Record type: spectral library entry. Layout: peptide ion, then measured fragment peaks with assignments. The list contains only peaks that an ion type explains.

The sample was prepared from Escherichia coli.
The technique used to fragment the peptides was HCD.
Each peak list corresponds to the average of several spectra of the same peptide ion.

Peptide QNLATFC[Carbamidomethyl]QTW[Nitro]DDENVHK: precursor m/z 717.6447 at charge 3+
  [120.081, 100] [Imm-F]
  [129.102, 47] [y1-H2O]
  [130.087, 36] [y1-NH3]
  [133.043, 67] [Imm-C(cam)]
  [147.113, 49] [y1]
  [159.092, 39] [Imm-W]
  [225.098, 34] [b2-H2O]
  [226.083, 37] [b2-NH3]
  [243.110, 40] [b2]
  [266.162, 44] [y2-H2O]
  [284.171, 63] [y2]
  [339.166, 52] [b3-NH3]
  [356.194, 22] [b3]
  [409.218, 23] [b4-H2O]
  [626.328, 24] [y5]
  [657.331, 19] [b6-H2O]
  [741.352, 29] [y6]
  [856.382, 51] [y7]
  [1087.444, 47] [y8]
  [1188.495, 45] [y9]
  [1299.536, 23] [y10-NH3]
ID confidence: 0.99